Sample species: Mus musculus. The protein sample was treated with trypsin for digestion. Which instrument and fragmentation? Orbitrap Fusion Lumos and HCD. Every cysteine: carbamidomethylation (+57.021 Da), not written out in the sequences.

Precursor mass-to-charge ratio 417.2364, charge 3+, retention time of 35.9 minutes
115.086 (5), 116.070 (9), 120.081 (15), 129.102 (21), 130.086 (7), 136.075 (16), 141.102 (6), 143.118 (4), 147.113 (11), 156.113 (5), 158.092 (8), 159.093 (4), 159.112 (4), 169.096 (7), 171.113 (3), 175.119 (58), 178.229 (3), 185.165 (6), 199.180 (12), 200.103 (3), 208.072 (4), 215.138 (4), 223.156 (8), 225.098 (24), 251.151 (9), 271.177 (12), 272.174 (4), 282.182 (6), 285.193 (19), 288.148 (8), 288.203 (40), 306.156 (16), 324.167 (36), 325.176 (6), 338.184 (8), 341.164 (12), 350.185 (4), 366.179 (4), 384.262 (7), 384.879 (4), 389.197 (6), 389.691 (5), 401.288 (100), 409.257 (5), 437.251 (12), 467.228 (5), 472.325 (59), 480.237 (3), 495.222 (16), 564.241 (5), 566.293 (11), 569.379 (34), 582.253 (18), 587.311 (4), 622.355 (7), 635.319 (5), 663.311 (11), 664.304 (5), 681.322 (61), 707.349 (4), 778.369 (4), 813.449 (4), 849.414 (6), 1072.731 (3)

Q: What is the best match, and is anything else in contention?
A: VSHIEDPALIR
Probability: 99%
Alternatives: none in contention

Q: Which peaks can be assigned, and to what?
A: y1 175.119 | y2 288.203 | y3 401.288 | y4 472.325 | y5 569.379 | y5++ 285.193 | y7 813.449 | b3 324.167 | b4 437.251 | b5 566.293 | b6 681.322 | b6++ 341.164 | b7 778.369 | b7++ 389.691 | b8 849.414 | y1-NH3 158.092 | y2-NH3 271.177 | y3-NH3 384.262 | b2-H2O 169.096 | b3-H2O 306.156 | b6-H2O 663.311 | a2 159.112 | a4 409.257 | internal HI-CO 223.156 | internal SH 225.098 | internal HI 251.151 | internal PAL 282.182 | internal SHI 338.184 | internal SHIE 467.228 | internal HIED 495.222

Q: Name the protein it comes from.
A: NADH dehydrogenase [ubiquinone] 1 beta subcomplex subunit 4 (Ndufb4, Q9CQC7), residues 57 to 67.